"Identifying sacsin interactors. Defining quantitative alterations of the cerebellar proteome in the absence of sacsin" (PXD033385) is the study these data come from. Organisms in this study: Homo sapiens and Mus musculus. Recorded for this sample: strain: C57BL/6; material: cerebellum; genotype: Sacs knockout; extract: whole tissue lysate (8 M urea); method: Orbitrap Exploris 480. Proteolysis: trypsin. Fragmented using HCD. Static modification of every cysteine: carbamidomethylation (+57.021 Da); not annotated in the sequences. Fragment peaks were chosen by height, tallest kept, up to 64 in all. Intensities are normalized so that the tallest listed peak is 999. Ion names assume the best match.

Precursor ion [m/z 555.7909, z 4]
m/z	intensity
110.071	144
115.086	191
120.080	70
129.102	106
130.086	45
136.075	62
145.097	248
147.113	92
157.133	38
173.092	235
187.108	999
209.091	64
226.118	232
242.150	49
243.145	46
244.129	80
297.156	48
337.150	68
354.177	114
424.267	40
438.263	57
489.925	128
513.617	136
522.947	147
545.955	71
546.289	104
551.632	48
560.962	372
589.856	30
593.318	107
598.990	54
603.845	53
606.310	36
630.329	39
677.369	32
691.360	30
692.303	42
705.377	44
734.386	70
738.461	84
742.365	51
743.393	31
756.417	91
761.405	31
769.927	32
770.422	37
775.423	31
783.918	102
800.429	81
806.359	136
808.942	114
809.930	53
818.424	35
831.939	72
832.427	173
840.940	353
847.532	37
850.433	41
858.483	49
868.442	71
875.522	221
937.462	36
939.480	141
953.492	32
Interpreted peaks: 187.108 (y2 +PA), 738.461 (b7), 875.522 (b8 +H), 438.263 (b8²⁺), 603.845 (b11²⁺ +PPH), 677.369 (b12²⁺ +M[+15.9949]), 734.386 (b13²⁺ +N), 489.925 (b13³⁺), 783.918 (b14²⁺ +V), 522.947 (b14³⁺), 840.940 (b15²⁺ +N), 560.962 (b15³⁺), 593.318 (b16³⁺ +P), 953.492 (b17²⁺ +Q), 297.156 (y3-H2O), 831.939 (b15-H2O²⁺), 832.427 (b15-NH3²⁺), 226.118 (internal-PQ), 354.177 (internal-PQQ), 110.071 (immonium H)
Candidate: QRIGLLGHPPHM[+15.9949]NVNPQQPA
Est. probability: 0.99
PTMs: oxidation on M12; Precursor mass error: -1.7 ppm; Backbone bonds with an ion: 10 of 19; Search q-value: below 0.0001; Order not shown by the fragments: Q1-G7, P9-H11, P19-A20